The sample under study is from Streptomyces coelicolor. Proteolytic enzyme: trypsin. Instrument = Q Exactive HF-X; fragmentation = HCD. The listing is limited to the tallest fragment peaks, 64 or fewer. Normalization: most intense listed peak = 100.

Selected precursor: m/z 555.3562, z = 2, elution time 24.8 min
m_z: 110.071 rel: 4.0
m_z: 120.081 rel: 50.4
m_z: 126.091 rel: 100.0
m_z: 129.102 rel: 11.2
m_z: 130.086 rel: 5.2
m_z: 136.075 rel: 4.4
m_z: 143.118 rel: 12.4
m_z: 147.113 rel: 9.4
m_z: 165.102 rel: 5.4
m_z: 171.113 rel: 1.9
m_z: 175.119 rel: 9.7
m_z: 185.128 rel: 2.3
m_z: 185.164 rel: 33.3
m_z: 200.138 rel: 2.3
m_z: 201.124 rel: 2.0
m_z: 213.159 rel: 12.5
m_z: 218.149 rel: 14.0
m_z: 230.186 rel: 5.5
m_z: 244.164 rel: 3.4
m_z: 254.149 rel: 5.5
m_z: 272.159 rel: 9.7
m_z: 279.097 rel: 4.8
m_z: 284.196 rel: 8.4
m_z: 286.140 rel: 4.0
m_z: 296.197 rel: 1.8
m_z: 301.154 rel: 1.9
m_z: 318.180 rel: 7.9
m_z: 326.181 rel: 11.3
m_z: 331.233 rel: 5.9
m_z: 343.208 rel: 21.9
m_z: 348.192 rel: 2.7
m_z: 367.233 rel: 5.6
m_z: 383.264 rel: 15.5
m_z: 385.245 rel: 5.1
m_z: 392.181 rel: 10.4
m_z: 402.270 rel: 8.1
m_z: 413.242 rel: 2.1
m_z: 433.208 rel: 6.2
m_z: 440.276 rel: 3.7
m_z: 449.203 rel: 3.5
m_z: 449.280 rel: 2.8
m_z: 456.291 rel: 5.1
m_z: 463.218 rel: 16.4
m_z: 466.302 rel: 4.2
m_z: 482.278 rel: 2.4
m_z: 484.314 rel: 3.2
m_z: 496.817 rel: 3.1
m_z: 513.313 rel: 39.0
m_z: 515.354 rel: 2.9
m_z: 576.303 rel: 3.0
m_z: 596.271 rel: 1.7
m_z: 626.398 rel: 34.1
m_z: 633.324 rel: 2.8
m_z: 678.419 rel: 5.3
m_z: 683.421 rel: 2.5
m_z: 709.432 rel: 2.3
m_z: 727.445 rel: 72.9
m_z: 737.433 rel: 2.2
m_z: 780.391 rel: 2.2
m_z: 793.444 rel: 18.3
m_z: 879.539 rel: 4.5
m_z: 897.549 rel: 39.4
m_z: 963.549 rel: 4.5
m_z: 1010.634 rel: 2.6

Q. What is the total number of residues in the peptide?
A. Residue count: 10.

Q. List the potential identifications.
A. VLK[Acetyl]TLGLPAR (confident)

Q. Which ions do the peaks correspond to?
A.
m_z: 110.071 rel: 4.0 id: none
m_z: 120.081 rel: 50.4 id: none
m_z: 126.091 rel: 100.0 id: imm(K(ac)-NH3)
m_z: 129.102 rel: 11.2 id: none
m_z: 130.086 rel: 5.2 id: none
m_z: 136.075 rel: 4.4 id: none
m_z: 143.118 rel: 12.4 id: imm(K(ac))
m_z: 147.113 rel: 9.4 id: none
m_z: 165.102 rel: 5.4 id: none
m_z: 171.113 rel: 1.9 id: internal-LG
m_z: 175.119 rel: 9.7 id: y1
m_z: 185.128 rel: 2.3 id: none
m_z: 185.164 rel: 33.3 id: a2
m_z: 200.138 rel: 2.3 id: none
m_z: 201.124 rel: 2.0 id: none
m_z: 213.159 rel: 12.5 id: b2
m_z: 218.149 rel: 14.0 id: none
m_z: 230.186 rel: 5.5 id: none
m_z: 244.164 rel: 3.4 id: internal-K[Acetyl]T-CO
m_z: 254.149 rel: 5.5 id: internal-K[Acetyl]T-H2O
m_z: 272.159 rel: 9.7 id: internal-K[Acetyl]T
m_z: 279.097 rel: 4.8 id: none
m_z: 284.196 rel: 8.4 id: internal-LK[Acetyl]
m_z: 286.140 rel: 4.0 id: none
m_z: 296.197 rel: 1.8 id: none
m_z: 301.154 rel: 1.9 id: none
m_z: 318.180 rel: 7.9 id: none
m_z: 326.181 rel: 11.3 id: y3-NH3
m_z: 331.233 rel: 5.9 id: none
m_z: 343.208 rel: 21.9 id: y3
m_z: 348.192 rel: 2.7 id: none
m_z: 367.233 rel: 5.6 id: internal-LK[Acetyl]T-H2O
m_z: 383.264 rel: 15.5 id: b3
m_z: 385.245 rel: 5.1 id: internal-LK[Acetyl]T
m_z: 392.181 rel: 10.4 id: none
m_z: 402.270 rel: 8.1 id: none
m_z: 413.242 rel: 2.1 id: none
m_z: 433.208 rel: 6.2 id: none
m_z: 440.276 rel: 3.7 id: y8-H2O(2+)
m_z: 449.203 rel: 3.5 id: none
m_z: 449.280 rel: 2.8 id: y8(2+)
m_z: 456.291 rel: 5.1 id: y4
m_z: 463.218 rel: 16.4 id: none
m_z: 466.302 rel: 4.2 id: b4-H2O
m_z: 482.278 rel: 2.4 id: none
m_z: 484.314 rel: 3.2 id: b4
m_z: 496.817 rel: 3.1 id: y9-H2O(2+)
m_z: 513.313 rel: 39.0 id: y5
m_z: 515.354 rel: 2.9 id: none
m_z: 576.303 rel: 3.0 id: none
m_z: 596.271 rel: 1.7 id: none
m_z: 626.398 rel: 34.1 id: y6
m_z: 633.324 rel: 2.8 id: none
m_z: 678.419 rel: 5.3 id: none
m_z: 683.421 rel: 2.5 id: none
m_z: 709.432 rel: 2.3 id: y7-H2O
m_z: 727.445 rel: 72.9 id: y7
m_z: 737.433 rel: 2.2 id: none
m_z: 780.391 rel: 2.2 id: none
m_z: 793.444 rel: 18.3 id: none
m_z: 879.539 rel: 4.5 id: y8-H2O
m_z: 897.549 rel: 39.4 id: y8
m_z: 963.549 rel: 4.5 id: none
m_z: 1010.634 rel: 2.6 id: y9